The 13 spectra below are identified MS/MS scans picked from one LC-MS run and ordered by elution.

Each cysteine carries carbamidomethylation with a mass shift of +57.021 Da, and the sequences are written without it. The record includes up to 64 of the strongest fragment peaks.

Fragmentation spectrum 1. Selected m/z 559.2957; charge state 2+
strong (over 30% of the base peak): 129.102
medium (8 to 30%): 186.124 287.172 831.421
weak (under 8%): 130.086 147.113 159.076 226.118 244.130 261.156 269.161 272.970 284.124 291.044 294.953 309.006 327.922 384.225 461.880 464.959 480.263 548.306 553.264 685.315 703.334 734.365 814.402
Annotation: 129.10 = y1-H2O; 130.09 = y1-NH3; 147.11 = y1; 159.08 = b2; 244.13 = y2-NH3; 261.16 = y2; 269.16 = b3-H2O; 284.12 = PGE internal; 287.17 = b3; 384.23 = b4; 480.26 = y9++; 548.31 = y5; 553.26 = b6-NH3; 734.37 = y7; 814.40 = y8-NH3; 831.42 = y8
Best hit: TGKPGESSLNK (confidence 0.99)

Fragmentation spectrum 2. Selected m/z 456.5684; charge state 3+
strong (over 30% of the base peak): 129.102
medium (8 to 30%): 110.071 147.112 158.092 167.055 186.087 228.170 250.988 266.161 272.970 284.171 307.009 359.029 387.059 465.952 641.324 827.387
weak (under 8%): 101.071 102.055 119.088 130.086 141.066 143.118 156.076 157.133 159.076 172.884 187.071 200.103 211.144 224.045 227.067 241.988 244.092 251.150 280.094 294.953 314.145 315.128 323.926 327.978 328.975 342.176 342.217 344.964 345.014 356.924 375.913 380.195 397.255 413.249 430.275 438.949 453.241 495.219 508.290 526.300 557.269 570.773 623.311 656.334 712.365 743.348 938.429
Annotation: 101.07 = imm. Q; 102.06 = imm. E; 110.07 = imm. H; 129.10 = y1-H2O; 130.09 = y1-NH3; 147.11 = y1; 211.14 = b2-NH3; 228.17 = b2; 266.16 = y2-H2O; 284.17 = y2; 314.15 = NAQ internal; 315.13 = AQD internal; 342.22 = b3; 380.20 = ELH internal; 397.26 = y3; 413.25 = b4; 495.22 = DELH internal; 508.29 = y4-H2O; 526.30 = y4; 570.77 = y10++; 623.31 = y5-H2O; 641.32 = y5; 656.33 = b6; 712.37 = y6; 827.39 = y7; 938.43 = y8-NH3
Best hit: VKNAQDADELHK (confidence 0.99)

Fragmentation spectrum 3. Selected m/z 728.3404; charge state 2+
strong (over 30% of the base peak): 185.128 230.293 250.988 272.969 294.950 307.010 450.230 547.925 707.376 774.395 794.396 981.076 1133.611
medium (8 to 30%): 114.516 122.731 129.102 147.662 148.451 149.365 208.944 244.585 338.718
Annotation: 185.13 = b2; 450.23 = y4; 707.38 = y7; 794.40 = y8
Best hit: LASEM[Oxidation]NSSAVSSTR (confidence 0.90)

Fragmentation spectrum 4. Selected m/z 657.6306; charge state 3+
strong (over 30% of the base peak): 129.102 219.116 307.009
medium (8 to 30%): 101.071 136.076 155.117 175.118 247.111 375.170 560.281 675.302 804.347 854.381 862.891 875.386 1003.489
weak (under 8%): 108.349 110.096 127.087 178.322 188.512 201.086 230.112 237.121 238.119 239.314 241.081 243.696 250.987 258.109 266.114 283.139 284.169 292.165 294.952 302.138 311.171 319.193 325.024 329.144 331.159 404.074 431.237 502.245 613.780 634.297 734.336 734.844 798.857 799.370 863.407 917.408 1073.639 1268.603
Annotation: 101.07 = imm. Q; 136.08 = imm. Y; 175.12 = y1; 201.09 = EA internal; 219.12 = a2; 230.11 = QE-CO internal; 247.11 = b2; 258.11 = QE internal; 292.17 = YK internal; 311.17 = b3-CH4SO; 329.14 = QEA internal; 375.17 = b3; 431.24 = y3; 502.25 = y8++; 560.28 = y4; 634.30 = y10++; 675.30 = y5; 734.34 = y12++; 734.84 = y12++ iso1; 798.86 = y13++; 804.35 = y6; 854.38 = y14-NH3++; 862.89 = y14++; 875.39 = y7; 1003.49 = y8
Best hit: M[Oxidation]VQEAETYKAEDEQQR (confidence 0.99)

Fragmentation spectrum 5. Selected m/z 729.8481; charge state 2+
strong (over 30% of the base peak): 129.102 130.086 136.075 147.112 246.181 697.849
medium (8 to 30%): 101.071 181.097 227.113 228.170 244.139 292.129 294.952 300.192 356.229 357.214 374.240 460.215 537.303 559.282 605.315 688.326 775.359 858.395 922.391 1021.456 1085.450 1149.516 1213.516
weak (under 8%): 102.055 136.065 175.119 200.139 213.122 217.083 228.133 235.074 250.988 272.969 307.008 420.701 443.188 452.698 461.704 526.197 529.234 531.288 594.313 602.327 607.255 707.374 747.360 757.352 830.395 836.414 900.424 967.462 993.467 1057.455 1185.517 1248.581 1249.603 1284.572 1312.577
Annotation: 101.07 = imm. Q; 102.06 = imm. E; 129.10 = y1-H2O; 130.09 = y1-NH3; 136.08 = imm. Y; 147.11 = y1; 200.14 = QV-CO internal; 217.08 = SE internal; 227.11 = b2-NH3; 228.13 = QV internal; 228.17 = y2-H2O; 235.07 = SM[Oxidation] internal; 244.14 = b2; 246.18 = y2; 292.13 = YQ internal; 356.23 = y3-H2O; 357.21 = y3-NH3; 374.24 = y3; 443.19 = b4-NH3; 452.70 = b8-H2O++; 460.22 = b4; 461.70 = b8++; 526.20 = SM[Oxidation]YQ internal; 531.29 = a5; 537.30 = y4; 559.28 = b5; 607.26 = b10++; 688.33 = b6; 697.85 = precursor-CH4SO++; 707.37 = y6-CH4SO; 747.36 = a7; 757.35 = b7-H2O; 775.36 = b7; 836.41 = y7-CH4SO; 858.40 = b8-CH4SO; 900.42 = y7; 922.39 = b8; 1021.46 = b9-CH4SO; 1057.46 = a9; 1085.45 = b9; 1149.52 = b10-CH4SO; 1185.52 = a10; 1213.52 = b10; 1248.58 = b11-CH4SO; 1312.58 = b11
Best hit: SRSEVESM[Oxidation]YQVK (confidence 0.99)

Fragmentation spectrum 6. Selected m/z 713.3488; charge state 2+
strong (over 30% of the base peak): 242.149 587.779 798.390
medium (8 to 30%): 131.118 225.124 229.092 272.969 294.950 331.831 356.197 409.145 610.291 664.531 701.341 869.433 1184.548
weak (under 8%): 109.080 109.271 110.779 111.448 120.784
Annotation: 225.12 = b2-NH3; 229.09 = NN internal; 242.15 = b2; 356.20 = b3; 610.29 = b6-H2O; 701.34 = y6; 798.39 = y7; 869.43 = y8; 1184.55 = y11
Best hit: LQNNSAPPPSMNR (confidence 0.90)

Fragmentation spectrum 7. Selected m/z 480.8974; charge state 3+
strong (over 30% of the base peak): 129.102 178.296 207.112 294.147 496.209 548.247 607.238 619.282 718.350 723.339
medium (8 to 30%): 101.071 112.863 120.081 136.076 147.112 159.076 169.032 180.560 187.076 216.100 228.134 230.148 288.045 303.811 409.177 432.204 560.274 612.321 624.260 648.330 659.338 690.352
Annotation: 101.07 = imm. Q; 120.08 = imm. F; 129.10 = y1-H2O; 147.11 = y1; 228.13 = VQ internal; 230.15 = y2-CH4SO; 294.15 = y2; 409.18 = y3; 496.21 = y4; 548.25 = b4; 607.24 = y5-NH3; 619.28 = b5; 624.26 = y5; 659.34 = y6-CH4SO; 690.35 = a6; 718.35 = b6; 723.34 = y6
Best hit: RFEDAVVQSDM[Oxidation]K (confidence 0.99)

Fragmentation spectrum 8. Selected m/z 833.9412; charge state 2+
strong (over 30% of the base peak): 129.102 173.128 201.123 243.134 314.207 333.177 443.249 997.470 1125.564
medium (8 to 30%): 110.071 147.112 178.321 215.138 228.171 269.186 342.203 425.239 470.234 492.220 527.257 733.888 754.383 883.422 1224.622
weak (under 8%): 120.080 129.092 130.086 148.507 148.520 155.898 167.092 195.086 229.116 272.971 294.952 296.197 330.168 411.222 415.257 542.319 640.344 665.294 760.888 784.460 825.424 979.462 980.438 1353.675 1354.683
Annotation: 110.07 = imm. H; 129.10 = y1-H2O; 130.09 = y1-NH3; 147.11 = y1; 167.09 = GH-CO internal; 173.13 = a2; 195.09 = GH internal; 201.12 = b2; 215.14 = LE-CO internal; 228.17 = VK internal; 229.12 = EV internal; 243.13 = LE internal; 296.20 = b3-H2O; 314.21 = b3; 333.18 = y3; 342.20 = LEV internal; 415.26 = a4; 425.24 = b4-H2O; 443.25 = b4; 470.23 = y4; 527.26 = y5; 542.32 = b5; 640.34 = y6; 733.89 = y13++; 754.38 = y7; 760.89 = b14++; 784.46 = b7; 825.42 = precursor-NH3++; 883.42 = y8; 979.46 = y9-H2O; 980.44 = y9-NH3; 997.47 = y9; 1125.56 = y10; 1224.62 = y11; 1353.68 = y12; 1354.68 = y12 iso1
Best hit: SLLEVKNENLGHGEK (confidence 0.99)

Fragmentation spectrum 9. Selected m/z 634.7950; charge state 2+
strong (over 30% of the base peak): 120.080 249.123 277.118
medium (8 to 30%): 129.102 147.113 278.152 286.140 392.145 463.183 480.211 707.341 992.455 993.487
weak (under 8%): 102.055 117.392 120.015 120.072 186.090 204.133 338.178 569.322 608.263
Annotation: 102.06 = imm. E; 120.08 = imm. F; 129.10 = y1-H2O; 147.11 = y1; 249.12 = a2; 277.12 = b2; 278.15 = y2; 286.14 = DAV internal; 392.15 = b3; 463.18 = b4; 480.21 = y4; 608.26 = y5; 707.34 = y6; 992.46 = y9
Best hit: FEDAVVQSDMK (confidence 0.99)

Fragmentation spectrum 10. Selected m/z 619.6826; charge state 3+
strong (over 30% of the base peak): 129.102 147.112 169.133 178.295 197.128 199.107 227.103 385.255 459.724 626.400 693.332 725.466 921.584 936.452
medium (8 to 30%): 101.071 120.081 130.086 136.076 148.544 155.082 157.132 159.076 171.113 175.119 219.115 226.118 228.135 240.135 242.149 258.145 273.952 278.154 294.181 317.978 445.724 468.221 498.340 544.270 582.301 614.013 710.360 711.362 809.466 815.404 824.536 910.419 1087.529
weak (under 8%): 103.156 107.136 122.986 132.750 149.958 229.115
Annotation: 101.07 = a1; 169.13 = PV-CO internal; 175.12 = y1; 197.13 = PV internal; 199.11 = PE-CO internal; 226.12 = PQ internal; 227.10 = PE internal; 228.14 = VQ internal; 242.15 = QL internal; 385.26 = y3; 459.72 = b8-H2O++; 468.22 = b4-NH3; 498.34 = y4; 582.30 = b5; 614.01 = precursor-NH3+++; 626.40 = y5; 693.33 = b6-NH3; 710.36 = b6; 725.47 = y6; 824.54 = y7; 921.58 = y8; 936.45 = b8
Best hit: QAERPQPEPVVQLPLR (confidence 0.99)

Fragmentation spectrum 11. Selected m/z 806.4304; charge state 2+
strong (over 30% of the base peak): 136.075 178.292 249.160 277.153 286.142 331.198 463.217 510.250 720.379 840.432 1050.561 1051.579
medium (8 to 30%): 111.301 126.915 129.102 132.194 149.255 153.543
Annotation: 129.10 = y1-H2O; 136.08 = imm. Y; 249.16 = a2; 277.15 = b2; 331.20 = y3; 463.22 = b4; 720.38 = PLPFHQ internal; 840.43 = y7; 1050.56 = y9
Best hit: LYEGVPLPFHQPSK (confidence 0.90)

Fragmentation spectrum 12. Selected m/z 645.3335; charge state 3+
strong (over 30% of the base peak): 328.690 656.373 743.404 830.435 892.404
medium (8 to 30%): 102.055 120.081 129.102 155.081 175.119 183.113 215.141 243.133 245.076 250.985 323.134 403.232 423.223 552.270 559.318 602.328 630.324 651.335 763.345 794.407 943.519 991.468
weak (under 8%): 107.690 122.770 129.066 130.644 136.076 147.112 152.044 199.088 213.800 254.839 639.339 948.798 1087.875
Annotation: 102.06 = a1; 155.08 = PG internal; 175.12 = y1; 245.08 = DE internal; 323.13 = b3-H2O; 328.69 = y6++; 403.23 = y3; 423.22 = PPID internal; 559.32 = y5; 630.32 = b6-H2O; 651.34 = PPIDEV internal; 656.37 = y6; 743.40 = y7; 830.44 = y8; 892.40 = b8; 943.52 = y9; 991.47 = b9
Best hit: EPNPPIDEVISSPGVVER (confidence 0.90)

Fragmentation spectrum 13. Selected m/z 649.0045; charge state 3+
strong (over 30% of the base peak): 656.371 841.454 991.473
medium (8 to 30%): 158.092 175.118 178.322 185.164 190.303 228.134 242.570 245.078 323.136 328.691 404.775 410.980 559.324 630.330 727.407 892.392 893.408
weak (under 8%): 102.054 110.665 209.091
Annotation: 102.05 = a1; 158.09 = y1-NH3; 175.12 = y1; 209.09 = b2-H2O; 228.13 = IN internal; 245.08 = DE internal; 323.14 = b3-H2O; 328.69 = y6++; 559.32 = y5; 630.33 = b6-H2O; 656.37 = y6; 727.41 = y7; 841.45 = y8; 892.39 = b8; 991.47 = b9
Best hit: EPNPPIDEVINAPGVVER (confidence 0.90)

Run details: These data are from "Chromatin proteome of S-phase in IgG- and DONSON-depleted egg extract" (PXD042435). The sample was prepared from Xenopus laevis. Sample conditions: material: egg extract replicating chromatin; fraction: band 08. Digestion: trypsin. Mass spectrometer: Orbitrap Fusion Lumos.